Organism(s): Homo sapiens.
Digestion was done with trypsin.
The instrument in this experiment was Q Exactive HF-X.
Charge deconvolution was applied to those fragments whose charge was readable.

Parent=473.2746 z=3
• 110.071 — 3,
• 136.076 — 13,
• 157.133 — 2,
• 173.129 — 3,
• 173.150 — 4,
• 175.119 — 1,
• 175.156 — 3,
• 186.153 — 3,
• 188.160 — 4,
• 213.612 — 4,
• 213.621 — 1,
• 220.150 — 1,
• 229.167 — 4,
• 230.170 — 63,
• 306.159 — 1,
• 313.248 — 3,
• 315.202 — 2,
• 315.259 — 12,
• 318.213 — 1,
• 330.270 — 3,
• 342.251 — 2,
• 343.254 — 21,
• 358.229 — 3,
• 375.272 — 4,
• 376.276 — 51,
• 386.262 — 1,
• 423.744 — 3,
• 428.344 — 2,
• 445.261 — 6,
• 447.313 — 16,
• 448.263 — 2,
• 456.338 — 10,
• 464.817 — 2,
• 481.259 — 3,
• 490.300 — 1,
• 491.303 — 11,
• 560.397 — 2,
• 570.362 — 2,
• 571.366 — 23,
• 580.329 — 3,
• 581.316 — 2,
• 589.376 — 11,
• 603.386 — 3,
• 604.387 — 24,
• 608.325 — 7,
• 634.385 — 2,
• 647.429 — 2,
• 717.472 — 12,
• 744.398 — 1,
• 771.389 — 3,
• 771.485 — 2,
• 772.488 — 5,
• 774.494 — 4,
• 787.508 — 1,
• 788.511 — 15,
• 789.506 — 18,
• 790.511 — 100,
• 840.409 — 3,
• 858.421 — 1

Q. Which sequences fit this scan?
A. [TMT6plex]-QSYYSIAK[TMT6plex]
Conf.: 0.99

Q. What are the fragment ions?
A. imm(Y) at 136.076 | cleaved tag at 230.170 | b1+ at 358.229 | y1+ at 376.276 | b2+ at 445.261 | y2+ at 447.313 | y3+ at 560.397 | a3+ at 580.329 | b3+ at 608.325 | y4+ at 647.429 | b4+ at 771.389 | b5-H2O+ at 840.409 | b5+ at 858.421

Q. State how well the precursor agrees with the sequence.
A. We calculate m/z 473.2746, so the error is +0.1 ppm.

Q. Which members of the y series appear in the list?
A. y1, y2, y3 and y4.

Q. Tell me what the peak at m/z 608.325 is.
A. The identity of the m/z 608.325 peak is b3+: the first 3 residues (QSY), charge 1+.

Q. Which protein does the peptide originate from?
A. Cullin-associated NEDD8-dissociated protein 1 (CAND1, Q86VP6), residues 794 to 801.